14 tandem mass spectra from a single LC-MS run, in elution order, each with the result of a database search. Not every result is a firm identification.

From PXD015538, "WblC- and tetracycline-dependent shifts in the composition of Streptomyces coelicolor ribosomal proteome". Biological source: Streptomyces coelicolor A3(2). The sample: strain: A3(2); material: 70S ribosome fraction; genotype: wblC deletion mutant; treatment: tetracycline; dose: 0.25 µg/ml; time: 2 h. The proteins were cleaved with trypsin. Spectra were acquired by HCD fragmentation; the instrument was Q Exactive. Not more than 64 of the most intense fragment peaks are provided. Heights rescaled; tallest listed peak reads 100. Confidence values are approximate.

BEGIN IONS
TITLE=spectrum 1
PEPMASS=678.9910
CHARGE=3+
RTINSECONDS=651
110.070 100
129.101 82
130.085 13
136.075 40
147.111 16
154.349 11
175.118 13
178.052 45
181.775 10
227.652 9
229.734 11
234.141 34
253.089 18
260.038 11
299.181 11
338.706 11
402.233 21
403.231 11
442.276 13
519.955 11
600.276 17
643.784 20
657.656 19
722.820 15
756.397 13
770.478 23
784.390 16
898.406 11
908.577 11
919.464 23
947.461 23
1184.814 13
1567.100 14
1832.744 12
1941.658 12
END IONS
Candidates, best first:
#1 [+57.0215]-LRNANSAYHDSVTM[+15.9949]PASK (35%)
Identified fragments:
m/z 147.111: y1
m/z 234.141: y2
m/z 402.233: y4
m/z 784.390: b7
m/z 947.461: b8
m/z 600.276: b10++
m/z 643.784: b11++
m/z 129.101: y1-H2O
m/z 130.085: y1-NH3
m/z 756.397: a7
m/z 919.464: a8
m/z 657.656: parent-CH4SO+++
m/z 253.089: int HD
m/z 110.070: immonium H
m/z 136.075: immonium Y

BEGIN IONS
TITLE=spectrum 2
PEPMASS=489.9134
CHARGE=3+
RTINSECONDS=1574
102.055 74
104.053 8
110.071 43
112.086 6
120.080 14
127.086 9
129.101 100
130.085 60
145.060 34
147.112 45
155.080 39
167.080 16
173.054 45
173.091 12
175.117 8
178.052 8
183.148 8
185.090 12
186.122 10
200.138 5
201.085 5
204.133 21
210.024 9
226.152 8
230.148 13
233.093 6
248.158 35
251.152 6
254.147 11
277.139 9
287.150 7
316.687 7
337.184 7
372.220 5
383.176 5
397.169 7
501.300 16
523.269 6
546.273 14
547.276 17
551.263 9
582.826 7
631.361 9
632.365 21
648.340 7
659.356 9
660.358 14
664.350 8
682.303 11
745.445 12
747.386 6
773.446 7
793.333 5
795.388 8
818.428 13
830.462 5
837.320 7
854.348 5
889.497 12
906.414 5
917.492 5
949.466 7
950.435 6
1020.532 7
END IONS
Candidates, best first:
#1 [+43.0058]-EMAHRGELPGVTK (90%)
Identified fragments:
m/z 147.112: y1
m/z 248.158: y2
m/z 501.300: y5
m/z 251.152: y5++
m/z 372.220: y7++
m/z 582.826: y11++
m/z 648.340: y12++
m/z 173.054: b1
m/z 854.348: b7
m/z 129.101: y1-H2O
m/z 130.085: y1-NH3
m/z 230.148: y2-H2O
m/z 837.320: b7-NH3
m/z 145.060: a1
m/z 254.147: int PGV
m/z 102.055: immonium E
m/z 104.053: immonium M
m/z 110.071: immonium H
m/z 112.086: immonium R-NH3

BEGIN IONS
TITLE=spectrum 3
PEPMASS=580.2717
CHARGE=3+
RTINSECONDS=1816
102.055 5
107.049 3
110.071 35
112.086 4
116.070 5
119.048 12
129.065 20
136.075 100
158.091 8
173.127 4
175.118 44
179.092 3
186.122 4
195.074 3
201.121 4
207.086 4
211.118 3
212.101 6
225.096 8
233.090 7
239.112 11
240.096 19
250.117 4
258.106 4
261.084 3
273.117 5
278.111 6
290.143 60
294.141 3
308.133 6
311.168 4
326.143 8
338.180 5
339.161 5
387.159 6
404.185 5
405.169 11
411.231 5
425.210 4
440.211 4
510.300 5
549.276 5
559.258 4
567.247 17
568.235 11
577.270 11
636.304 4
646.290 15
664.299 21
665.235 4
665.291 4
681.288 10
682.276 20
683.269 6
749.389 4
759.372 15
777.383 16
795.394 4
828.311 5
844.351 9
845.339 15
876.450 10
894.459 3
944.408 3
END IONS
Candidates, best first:
#1 EQVTHSLVYNYN[+0.9840]DR (85%)
#2 EQVTHSLVYN[+0.9840]YNDR (15%)
The doubt is over which residue is modified.
Identified fragments for the first candidate:
m/z 175.118: y1
m/z 290.143: y2
m/z 405.169: y3
m/z 568.235: y4
m/z 682.276: y5
m/z 845.339: y6
m/z 944.408: y7
m/z 258.106: b2
m/z 795.394: b7
m/z 894.459: b8
m/z 158.091: y1-NH3
m/z 273.117: y2-NH3
m/z 387.159: y3-H2O
m/z 828.311: y6-NH3
m/z 240.096: b2-H2O
m/z 339.161: b3-H2O
m/z 440.211: b4-H2O
m/z 577.270: b5-H2O
m/z 664.299: b6-H2O
m/z 665.291: b6-NH3
m/z 777.383: b7-H2O
m/z 876.450: b8-H2O
m/z 102.055: a1
m/z 173.127: int VT-CO
m/z 201.121: int VT
m/z 207.086: int HS-H2O
m/z 211.118: int TH-CO
m/z 225.096: int HS
m/z 239.112: int TH
m/z 250.117: int YN-CO
m/z 278.111: int YN
m/z 308.133: int THS-H2O
m/z 326.143: int THS
m/z 338.180: int VTH
m/z 425.210: int VTHS
m/z 110.071: immonium H
m/z 112.086: immonium R-NH3
m/z 136.075: immonium Y

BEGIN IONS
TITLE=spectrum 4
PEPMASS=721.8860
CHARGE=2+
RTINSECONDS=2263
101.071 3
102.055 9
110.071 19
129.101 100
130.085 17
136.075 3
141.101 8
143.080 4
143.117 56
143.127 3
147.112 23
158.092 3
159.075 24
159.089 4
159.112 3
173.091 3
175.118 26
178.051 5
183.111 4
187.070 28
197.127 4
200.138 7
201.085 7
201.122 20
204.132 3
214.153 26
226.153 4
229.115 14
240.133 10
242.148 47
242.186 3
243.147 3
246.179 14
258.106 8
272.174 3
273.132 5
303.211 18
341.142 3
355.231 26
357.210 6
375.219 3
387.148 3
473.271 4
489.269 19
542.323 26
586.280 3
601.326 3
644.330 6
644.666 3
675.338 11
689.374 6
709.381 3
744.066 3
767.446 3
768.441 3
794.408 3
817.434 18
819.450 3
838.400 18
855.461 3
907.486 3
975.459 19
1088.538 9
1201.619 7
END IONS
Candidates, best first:
#1 [+57.0215]-IALLHYADGEKR (70%)
Identified fragments:
m/z 175.118: y1
m/z 303.211: y2
m/z 489.269: y4
m/z 675.338: y6
m/z 838.400: y7
m/z 975.459: y8
m/z 1088.538: y9
m/z 1201.619: y10
m/z 242.148: b2
m/z 355.231: b3
m/z 768.441: b6
m/z 158.092: y1-NH3
m/z 143.117: a1
m/z 214.153: a2
m/z 159.075: int AD-CO
m/z 187.070: int AD
m/z 102.055: immonium E
m/z 110.071: immonium H
m/z 136.075: immonium Y

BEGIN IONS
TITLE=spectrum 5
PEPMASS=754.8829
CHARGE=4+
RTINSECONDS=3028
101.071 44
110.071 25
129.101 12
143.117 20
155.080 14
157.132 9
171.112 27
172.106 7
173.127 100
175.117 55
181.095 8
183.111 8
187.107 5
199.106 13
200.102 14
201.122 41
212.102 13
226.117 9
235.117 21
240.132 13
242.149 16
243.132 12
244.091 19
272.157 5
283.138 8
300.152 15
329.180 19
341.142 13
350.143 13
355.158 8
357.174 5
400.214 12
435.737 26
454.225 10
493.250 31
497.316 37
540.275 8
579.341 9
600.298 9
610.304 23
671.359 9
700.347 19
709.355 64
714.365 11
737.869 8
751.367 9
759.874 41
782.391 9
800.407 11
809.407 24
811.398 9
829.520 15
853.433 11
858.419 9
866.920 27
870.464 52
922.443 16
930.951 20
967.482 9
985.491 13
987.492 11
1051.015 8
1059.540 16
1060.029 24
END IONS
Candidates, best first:
#1 SLQATGLEVGSIQDVTPTPHN[+0.9840]GC[+57.0215]RPPKR (99%)
Identified fragments:
m/z 175.117: y1
m/z 497.316: y4
m/z 870.464: y7
m/z 435.737: y7++
m/z 985.491: y8
m/z 493.250: y8++
m/z 610.304: y10++
m/z 709.355: y12++
m/z 759.874: y13++
m/z 809.407: y14++
m/z 866.920: y15++
m/z 930.951: y16++
m/z 987.492: y17++
m/z 201.122: b2
m/z 329.180: b3
m/z 400.214: b4
m/z 671.359: b7
m/z 800.407: b8
m/z 853.433: y7-NH3
m/z 700.347: y12-H2O++
m/z 751.367: y13-NH3++
m/z 858.419: y15-NH3++
m/z 922.443: y16-NH3++
m/z 1051.015: y19-NH3++
m/z 183.111: b2-H2O
m/z 540.275: b6-H2O
m/z 782.391: b8-H2O
m/z 173.127: a2
m/z 143.117: int GL-CO
m/z 171.112: int GL
m/z 172.106: int QA-CO
m/z 181.095: int TP-H2O
m/z 199.106: int TP
m/z 200.102: int QA
m/z 235.117: int PH
m/z 242.149: int LQ
m/z 243.132: int LE
m/z 244.091: int QD
m/z 272.157: int TGL
m/z 300.152: int GLE
m/z 350.143: int PHN[+0.9840]
m/z 357.174: int IQD
m/z 101.071: immonium Q
m/z 110.071: immonium H

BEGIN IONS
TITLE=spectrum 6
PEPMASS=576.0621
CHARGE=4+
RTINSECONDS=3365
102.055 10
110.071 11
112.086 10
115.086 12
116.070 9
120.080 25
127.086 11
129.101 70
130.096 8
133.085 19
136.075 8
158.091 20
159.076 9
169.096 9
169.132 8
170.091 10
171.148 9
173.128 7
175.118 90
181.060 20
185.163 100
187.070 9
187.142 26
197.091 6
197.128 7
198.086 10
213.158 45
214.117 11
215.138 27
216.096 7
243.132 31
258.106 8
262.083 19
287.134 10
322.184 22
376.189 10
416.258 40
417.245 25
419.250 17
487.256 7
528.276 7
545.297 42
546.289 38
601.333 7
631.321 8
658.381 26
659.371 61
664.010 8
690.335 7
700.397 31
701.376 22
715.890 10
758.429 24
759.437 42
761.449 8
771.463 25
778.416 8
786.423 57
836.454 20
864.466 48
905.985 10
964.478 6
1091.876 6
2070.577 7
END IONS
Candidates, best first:
#1 IVVN[+0.9840]M[+15.9949]GVGDAARDSKLIEGAIR (55%)
#2 IVVNM[+15.9949]GVGDAARDSKLIEGAIR selected as M+1 (35%)
Either deamidation, or the instrument picked a heavier isotope.
Identified fragments for the first candidate:
m/z 175.118: y1
m/z 416.258: y4
m/z 545.297: y5
m/z 658.381: y6
m/z 771.463: y7
m/z 700.397: y13++
m/z 786.423: y15++
m/z 864.466: y17++
m/z 213.158: b2
m/z 158.091: y1-NH3
m/z 528.276: y5-NH3
m/z 185.163: a2
m/z 159.076: int DA-CO
m/z 187.070: int DA
m/z 214.117: int GVG
m/z 215.138: int IE-CO
m/z 243.132: int IE
m/z 258.106: int DAA
m/z 487.256: int RDSK
m/z 102.055: immonium E
m/z 112.086: immonium R-NH3

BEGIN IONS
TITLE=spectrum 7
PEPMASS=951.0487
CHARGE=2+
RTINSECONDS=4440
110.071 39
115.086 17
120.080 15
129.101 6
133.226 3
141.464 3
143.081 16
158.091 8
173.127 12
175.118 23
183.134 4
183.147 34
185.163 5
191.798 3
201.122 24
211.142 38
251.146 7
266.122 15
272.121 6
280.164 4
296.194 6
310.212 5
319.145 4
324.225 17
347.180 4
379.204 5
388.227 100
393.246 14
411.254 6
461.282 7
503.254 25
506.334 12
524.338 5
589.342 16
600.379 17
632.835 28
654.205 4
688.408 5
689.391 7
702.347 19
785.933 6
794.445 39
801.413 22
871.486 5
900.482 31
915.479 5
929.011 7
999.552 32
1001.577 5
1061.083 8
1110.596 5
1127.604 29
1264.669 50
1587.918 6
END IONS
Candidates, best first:
#1 ISIPLIHQVVVAQN[+0.9840]AAAR (99%)
Identified fragments:
m/z 175.118: y1
m/z 388.227: y4
m/z 503.254: y5
m/z 702.347: y7
m/z 801.413: y8
m/z 900.482: y9
m/z 999.552: y10
m/z 1127.604: y11
m/z 1264.669: y12
m/z 632.835: y12++
m/z 794.445: y15++
m/z 201.122: b2
m/z 411.254: b4
m/z 524.338: b5
m/z 600.379: b11++
m/z 158.091: y1-NH3
m/z 785.933: y15-NH3++
m/z 296.194: b3-H2O
m/z 393.246: b4-H2O
m/z 506.334: b5-H2O
m/z 173.127: a2
m/z 115.086: int AA-CO
m/z 143.081: int AA
m/z 183.147: int IP-CO
m/z 211.142: int IP
m/z 251.146: int IH
m/z 266.122: int HQ
m/z 324.225: int IPL
m/z 379.204: int IHQ
m/z 461.282: int PLIH
m/z 589.342: int PLIHQ
m/z 688.408: int PLIHQV
m/z 110.071: immonium H

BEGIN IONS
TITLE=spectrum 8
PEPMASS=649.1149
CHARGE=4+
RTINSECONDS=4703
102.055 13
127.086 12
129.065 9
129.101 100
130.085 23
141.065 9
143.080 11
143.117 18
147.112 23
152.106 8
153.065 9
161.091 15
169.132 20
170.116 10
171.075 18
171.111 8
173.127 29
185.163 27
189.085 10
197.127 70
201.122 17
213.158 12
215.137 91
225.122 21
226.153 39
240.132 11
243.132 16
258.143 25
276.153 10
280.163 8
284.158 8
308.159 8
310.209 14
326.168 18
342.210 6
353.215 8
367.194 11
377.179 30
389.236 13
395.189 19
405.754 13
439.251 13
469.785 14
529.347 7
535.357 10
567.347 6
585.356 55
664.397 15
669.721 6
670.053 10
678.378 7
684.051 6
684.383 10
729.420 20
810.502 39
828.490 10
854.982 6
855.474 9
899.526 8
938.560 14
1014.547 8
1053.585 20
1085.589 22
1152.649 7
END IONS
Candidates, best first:
#1 ELTSLGLK[+43.0058]EAKDLVDGAPKPVLEK (25%)
Identified fragments:
m/z 147.112: y1
m/z 276.153: y2
m/z 389.236: y3
m/z 585.356: y5
m/z 810.502: y7
m/z 405.754: y7++
m/z 938.560: y9
m/z 469.785: y9++
m/z 1053.585: y10
m/z 1152.649: y11
m/z 684.051: y19+++
m/z 243.132: b2
m/z 1014.547: b9
m/z 129.101: y1-H2O
m/z 130.085: y1-NH3
m/z 258.143: y2-H2O
m/z 567.347: y5-H2O
m/z 225.122: b2-H2O
m/z 326.168: b3-H2O
m/z 102.055: a1
m/z 215.137: a2
m/z 310.209: int PVL
m/z 342.210: int GLK[+43.0058]
m/z 439.251: int PVLE
m/z 535.357: int PKPVL
m/z 664.397: int PKPVLE
m/z 684.383: y19+++ M+1

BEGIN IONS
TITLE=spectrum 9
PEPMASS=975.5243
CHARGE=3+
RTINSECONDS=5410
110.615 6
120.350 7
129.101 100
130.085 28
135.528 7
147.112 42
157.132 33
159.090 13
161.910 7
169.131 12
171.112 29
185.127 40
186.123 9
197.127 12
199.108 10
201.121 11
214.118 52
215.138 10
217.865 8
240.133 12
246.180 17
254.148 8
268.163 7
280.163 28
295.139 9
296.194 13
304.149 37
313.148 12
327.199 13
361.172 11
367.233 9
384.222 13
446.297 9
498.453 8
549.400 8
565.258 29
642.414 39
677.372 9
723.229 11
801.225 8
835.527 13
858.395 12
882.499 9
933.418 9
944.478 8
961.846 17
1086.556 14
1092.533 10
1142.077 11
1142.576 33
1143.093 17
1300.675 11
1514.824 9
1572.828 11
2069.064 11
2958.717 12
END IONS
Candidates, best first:
#1 [+43.0058]-GILGEKLGMTQVWDENNRVVPVTVVK (40%)
Identified fragments:
m/z 147.112: y1
m/z 246.180: y2
m/z 446.297: y4
m/z 642.414: y6
m/z 214.118: b2
m/z 327.199: b3
m/z 384.222: b4
m/z 1092.533: b19++
m/z 1142.077: b20++
m/z 129.101: y1-H2O
m/z 130.085: y1-NH3
m/z 215.138: y4-NH3++
m/z 186.123: a2
m/z 296.194: int VVP
m/z 159.090: immonium W

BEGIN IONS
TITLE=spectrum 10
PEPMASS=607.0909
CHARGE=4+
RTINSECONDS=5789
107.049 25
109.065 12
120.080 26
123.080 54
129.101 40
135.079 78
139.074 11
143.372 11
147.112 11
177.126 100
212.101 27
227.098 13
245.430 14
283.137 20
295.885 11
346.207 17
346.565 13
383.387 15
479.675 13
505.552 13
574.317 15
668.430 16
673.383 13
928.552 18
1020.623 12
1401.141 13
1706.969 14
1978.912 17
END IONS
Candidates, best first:
#1 KILAELAVNDPNAFAALVEVAQK selected as M+1 (90%)
Identified fragments:
m/z 147.112: y1
m/z 346.207: y3
m/z 574.317: y5
m/z 673.383: y6
m/z 668.430: b6
m/z 129.101: y1-H2O
m/z 120.080: immonium F

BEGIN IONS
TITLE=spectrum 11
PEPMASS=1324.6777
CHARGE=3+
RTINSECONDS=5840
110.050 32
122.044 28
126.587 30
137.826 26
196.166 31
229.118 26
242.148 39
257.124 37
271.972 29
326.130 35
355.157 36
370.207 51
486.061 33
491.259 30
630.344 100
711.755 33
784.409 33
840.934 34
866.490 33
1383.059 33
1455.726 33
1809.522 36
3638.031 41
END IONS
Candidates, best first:
#1 IQQITDTAEATKAWAELNEYISKEVNPAAPIYYTK selected as M+2 (55%)
Identified fragments:
m/z 784.409: y6
m/z 242.148: b2
m/z 370.207: b3

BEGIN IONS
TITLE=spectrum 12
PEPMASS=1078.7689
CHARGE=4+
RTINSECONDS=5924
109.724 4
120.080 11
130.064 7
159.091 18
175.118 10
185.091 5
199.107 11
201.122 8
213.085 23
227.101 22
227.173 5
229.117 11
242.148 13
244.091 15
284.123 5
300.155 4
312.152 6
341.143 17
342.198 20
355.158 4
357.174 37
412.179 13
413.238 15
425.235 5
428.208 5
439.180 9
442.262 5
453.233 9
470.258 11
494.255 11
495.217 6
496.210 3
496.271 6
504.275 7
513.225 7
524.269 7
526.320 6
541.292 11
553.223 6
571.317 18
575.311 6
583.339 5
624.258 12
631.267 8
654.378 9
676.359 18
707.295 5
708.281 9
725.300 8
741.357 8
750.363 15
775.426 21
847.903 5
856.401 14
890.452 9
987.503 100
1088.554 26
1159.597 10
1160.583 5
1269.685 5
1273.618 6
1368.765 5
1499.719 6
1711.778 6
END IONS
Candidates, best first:
#1 LQDLLAPEGAFEPEVHSGFEFWVPDPENATPDVTASLER selected as M+2 (90%)
Identified fragments:
m/z 175.118: y1
m/z 504.275: y4
m/z 575.311: y5
m/z 676.359: y6
m/z 775.426: y7
m/z 890.452: y8
m/z 987.503: y9
m/z 494.255: y9++
m/z 1088.554: y10
m/z 1159.597: y11
m/z 1273.618: y12
m/z 1499.719: y14
m/z 750.363: y14++
m/z 856.401: y16++
m/z 242.148: b2
m/z 357.174: b3
m/z 470.258: b4
m/z 583.339: b5
m/z 654.378: b6
m/z 741.357: y14-H2O++
m/z 453.233: b4-NH3
m/z 442.262: a4
m/z 185.091: int PD-CO
m/z 199.107: int TP
m/z 201.122: int VT
m/z 213.085: int PD
m/z 227.101: int PE
m/z 227.173: int LL
m/z 229.117: int DL
m/z 244.091: int QD
m/z 284.123: int PEG
m/z 312.152: int VPD
m/z 341.143: int PEN
m/z 342.198: int DLL
m/z 355.158: int APEG
m/z 412.179: int PENA
m/z 413.238: int DLLA
m/z 439.180: int PDPE
m/z 513.225: int PENAT
m/z 553.223: int PDPEN
m/z 624.258: int PDPENA
m/z 631.267: int PEGAFE
m/z 120.080: immonium F
m/z 159.091: immonium W

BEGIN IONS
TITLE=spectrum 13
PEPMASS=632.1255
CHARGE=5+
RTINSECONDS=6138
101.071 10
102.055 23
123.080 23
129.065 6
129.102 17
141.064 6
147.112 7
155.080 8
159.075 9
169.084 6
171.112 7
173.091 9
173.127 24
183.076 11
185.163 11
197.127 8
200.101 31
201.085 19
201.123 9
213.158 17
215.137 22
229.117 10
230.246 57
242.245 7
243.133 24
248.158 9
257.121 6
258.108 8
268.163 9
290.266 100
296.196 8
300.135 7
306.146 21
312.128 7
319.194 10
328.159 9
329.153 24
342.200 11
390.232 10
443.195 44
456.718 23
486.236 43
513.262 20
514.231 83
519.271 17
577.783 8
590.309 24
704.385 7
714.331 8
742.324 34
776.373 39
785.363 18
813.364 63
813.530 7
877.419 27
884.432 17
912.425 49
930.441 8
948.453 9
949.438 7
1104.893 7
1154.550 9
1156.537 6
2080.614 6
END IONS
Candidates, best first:
#1 RGDNAPMAVIELVEALTVAQQATGEAEAATK selected as M+2 (98%)
Identified fragments:
m/z 147.112: y1
m/z 248.158: y2
m/z 319.194: y3
m/z 390.232: y4
m/z 519.271: y5
m/z 590.309: y6
m/z 776.373: y8
m/z 877.419: y9
m/z 948.453: y10
m/z 329.153: b3
m/z 443.195: b4
m/z 514.231: b5
m/z 306.146: b6++
m/z 742.324: b7
m/z 813.364: b8
m/z 912.425: b9
m/z 456.718: b9++
m/z 513.262: b10++
m/z 1154.550: b11
m/z 577.783: b11++
m/z 129.102: y1-H2O
m/z 930.441: y10-H2O
m/z 312.128: b3-NH3
m/z 486.236: a5
m/z 714.331: a7
m/z 785.363: a8
m/z 884.432: a9
m/z 141.064: int TG-H2O
m/z 155.080: int AT-H2O
m/z 159.075: int TG
m/z 171.112: int AV
m/z 173.091: int AT
m/z 173.127: int TV-CO
m/z 183.076: int EA-H2O
m/z 185.163: int VI-CO
m/z 197.127: int LT-H2O
m/z 200.101: int AQ
m/z 201.085: int EA
m/z 201.123: int TV
m/z 213.158: int VI
m/z 215.137: int LT
m/z 229.117: int VE
m/z 243.133: int IE
m/z 257.121: int QQ
m/z 258.108: int GEA
m/z 300.135: int APM
m/z 328.159: int AQQ
m/z 342.200: int VIE
m/z 101.071: immonium Q
m/z 102.055: immonium E

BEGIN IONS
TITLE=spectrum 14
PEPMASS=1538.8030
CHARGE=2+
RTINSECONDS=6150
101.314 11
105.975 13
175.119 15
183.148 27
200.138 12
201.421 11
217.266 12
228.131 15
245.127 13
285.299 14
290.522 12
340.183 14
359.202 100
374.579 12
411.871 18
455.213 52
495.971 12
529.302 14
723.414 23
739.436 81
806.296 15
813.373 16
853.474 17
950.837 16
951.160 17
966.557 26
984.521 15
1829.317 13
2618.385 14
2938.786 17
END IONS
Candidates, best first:
#1 INPIEDMPFLEDGTPVDIILNPLAVPSR selected as M+1 (90%)
Identified fragments:
m/z 175.119: y1
m/z 359.202: y3
m/z 529.302: y5
m/z 739.436: y7
m/z 853.474: y8
m/z 966.557: y9
m/z 228.131: b2
m/z 813.373: b7
m/z 245.127: y2-NH3
m/z 200.138: a2
m/z 340.183: int PIE